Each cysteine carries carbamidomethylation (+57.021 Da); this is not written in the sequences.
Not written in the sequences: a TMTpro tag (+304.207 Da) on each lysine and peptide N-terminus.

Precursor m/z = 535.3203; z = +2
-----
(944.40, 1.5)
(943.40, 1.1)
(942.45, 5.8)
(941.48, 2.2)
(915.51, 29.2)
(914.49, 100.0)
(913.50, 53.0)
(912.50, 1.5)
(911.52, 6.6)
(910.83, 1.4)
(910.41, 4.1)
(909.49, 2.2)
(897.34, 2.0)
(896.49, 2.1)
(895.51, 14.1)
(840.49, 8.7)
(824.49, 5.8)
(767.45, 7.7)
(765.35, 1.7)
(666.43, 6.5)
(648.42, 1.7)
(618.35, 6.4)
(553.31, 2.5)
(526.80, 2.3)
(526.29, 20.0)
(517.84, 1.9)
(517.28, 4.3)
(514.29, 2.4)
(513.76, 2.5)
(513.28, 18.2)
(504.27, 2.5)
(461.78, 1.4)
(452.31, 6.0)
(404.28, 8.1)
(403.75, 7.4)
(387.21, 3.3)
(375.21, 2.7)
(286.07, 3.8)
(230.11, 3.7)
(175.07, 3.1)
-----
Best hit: FTLTGAR (high, 99%)
Modified residues: only the fixed ones
Formula: C42[13C]7H81N11[15N]2O13
Precursor error: +0.8 ppm
Bond coverage: 6 of 6
Protein's organism: Streptomyces formicae
Observed mass: 1068.626 Da
Stretches of unproven order: none
Peak labels:
  175.07 y1
  404.28 y4
  517.28 y5
  618.35 y6
  452.31 b1
  553.31 b2
  666.43 b3
  767.45 b4
  824.49 b5
  895.51 b6
  286.07 y3-NH3
  387.21 y4-NH3
  648.42 b3-H2O
  526.29 precursor-H2O++
  896.49 b6 isotope

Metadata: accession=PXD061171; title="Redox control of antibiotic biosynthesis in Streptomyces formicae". The sample derives from Streptomyces formicae. Sample conditions: material: whole-cell biomass; medium: SFM agar; time: 5 days growth. Proteolysis was carried out with trypsin. Fragmentation was carried out by CID, with Orbitrap Eclipse as the instrument. Fragment m/z values are accurate only to about 0.5.